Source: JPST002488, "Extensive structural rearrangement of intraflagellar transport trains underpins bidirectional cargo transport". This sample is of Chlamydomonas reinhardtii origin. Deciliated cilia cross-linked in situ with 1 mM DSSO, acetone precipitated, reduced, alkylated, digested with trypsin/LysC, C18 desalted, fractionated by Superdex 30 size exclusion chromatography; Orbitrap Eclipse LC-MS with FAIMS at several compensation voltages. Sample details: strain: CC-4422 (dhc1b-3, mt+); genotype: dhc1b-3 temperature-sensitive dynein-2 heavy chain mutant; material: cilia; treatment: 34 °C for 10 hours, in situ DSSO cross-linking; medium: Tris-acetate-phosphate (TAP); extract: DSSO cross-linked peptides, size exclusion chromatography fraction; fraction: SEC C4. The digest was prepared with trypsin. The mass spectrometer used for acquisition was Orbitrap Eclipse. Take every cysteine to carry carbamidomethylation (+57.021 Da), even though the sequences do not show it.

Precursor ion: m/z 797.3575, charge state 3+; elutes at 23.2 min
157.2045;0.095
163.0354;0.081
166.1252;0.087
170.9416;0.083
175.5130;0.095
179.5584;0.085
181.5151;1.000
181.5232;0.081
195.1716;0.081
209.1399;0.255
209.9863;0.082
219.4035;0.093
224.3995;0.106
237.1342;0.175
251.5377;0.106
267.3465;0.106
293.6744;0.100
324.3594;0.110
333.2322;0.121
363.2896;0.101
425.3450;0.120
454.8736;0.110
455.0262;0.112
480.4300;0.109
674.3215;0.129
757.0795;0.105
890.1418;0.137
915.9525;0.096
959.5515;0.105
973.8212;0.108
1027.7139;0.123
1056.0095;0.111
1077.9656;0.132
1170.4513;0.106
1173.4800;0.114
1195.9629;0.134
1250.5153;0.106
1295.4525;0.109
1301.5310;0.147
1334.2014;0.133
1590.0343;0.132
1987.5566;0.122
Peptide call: HVLSLDHADTPDAGGDDEAAGNGR [60%]
Assigned peaks:
157.2045;0.095 ?
163.0354;0.081 ?
166.1252;0.087 ?
170.9416;0.083 ?
175.5130;0.095 ?
179.5584;0.085 ?
181.5151;1.000 ?
181.5232;0.081 ?
195.1716;0.081 ?
209.1399;0.255 a2+
209.9863;0.082 ?
219.4035;0.093 ?
224.3995;0.106 ?
237.1342;0.175 b2+
251.5377;0.106 ?
267.3465;0.106 ?
293.6744;0.100 ?
324.3594;0.110 ?
333.2322;0.121 ?
363.2896;0.101 ?
425.3450;0.120 ?
454.8736;0.110 ?
455.0262;0.112 ?
480.4300;0.109 ?
674.3215;0.129 y7+
757.0795;0.105 ?
890.1418;0.137 ?
915.9525;0.096 ?
959.5515;0.105 ?
973.8212;0.108 ?
1027.7139;0.123 ?
1056.0095;0.111 ?
1077.9656;0.132 ?
1170.4513;0.106 ?
1173.4800;0.114 ?
1195.9629;0.134 ?
1250.5153;0.106 ?
1295.4525;0.109 ?
1301.5310;0.147 y14+
1334.2014;0.133 ?
1590.0343;0.132 ?
1987.5566;0.122 ?